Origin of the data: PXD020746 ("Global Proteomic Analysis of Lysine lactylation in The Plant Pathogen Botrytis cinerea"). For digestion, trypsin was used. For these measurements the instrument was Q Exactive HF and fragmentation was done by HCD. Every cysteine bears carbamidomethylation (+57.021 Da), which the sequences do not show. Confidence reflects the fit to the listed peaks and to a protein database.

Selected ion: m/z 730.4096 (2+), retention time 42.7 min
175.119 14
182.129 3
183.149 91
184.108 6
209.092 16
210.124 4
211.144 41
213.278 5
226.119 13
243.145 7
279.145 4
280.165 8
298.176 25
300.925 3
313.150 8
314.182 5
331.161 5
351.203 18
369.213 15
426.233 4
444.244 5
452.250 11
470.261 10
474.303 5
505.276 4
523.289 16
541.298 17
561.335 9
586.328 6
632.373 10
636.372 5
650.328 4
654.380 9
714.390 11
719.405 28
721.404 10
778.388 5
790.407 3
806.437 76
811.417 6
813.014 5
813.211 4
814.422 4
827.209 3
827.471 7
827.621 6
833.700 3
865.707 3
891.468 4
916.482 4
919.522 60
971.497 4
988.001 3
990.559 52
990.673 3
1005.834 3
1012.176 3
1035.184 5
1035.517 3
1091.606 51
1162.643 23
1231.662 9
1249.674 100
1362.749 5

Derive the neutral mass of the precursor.
The calculation (m/z − 1.00728) × 2 returns 1458.805 Da.

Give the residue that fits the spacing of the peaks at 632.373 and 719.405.
The difference is 87.032, which corresponds to serine (S), residue mass 87.032.

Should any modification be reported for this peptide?
No.

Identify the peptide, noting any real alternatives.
{"PISATALSSASSIVR": 0.99}

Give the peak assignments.
y1+: 175.119
a2+: 183.149
b2+: 211.144
b3-H2O+: 280.165
b3+: 298.176
internal-SATA: 331.161
b4-H2O+: 351.203
b4+: 369.213
b5-H2O+: 452.250
b5+: 470.261
y4+: 474.303
b6-H2O+: 523.289
b6+: 541.298
y5+: 561.335
y6+: 632.373
b7-H2O+: 636.372
b7+: 654.380
y7+: 719.405
p-H2O++: 721.404
y8+: 806.437
y9+: 919.522
y10+: 990.559
y11+: 1091.606
y12+: 1162.643
y13-H2O+: 1231.662
y13+: 1249.674
y14+: 1362.749

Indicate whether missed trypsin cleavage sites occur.
No.

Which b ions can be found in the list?
b2, b3, b4, b5, b6 and b7.

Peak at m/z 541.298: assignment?
The peak at m/z 541.298 belongs to b6+, i.e. the first 6 residues (PISATA), charge 1+.

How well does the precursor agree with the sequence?
Computed m/z 730.4094, giving +0.3 ppm error.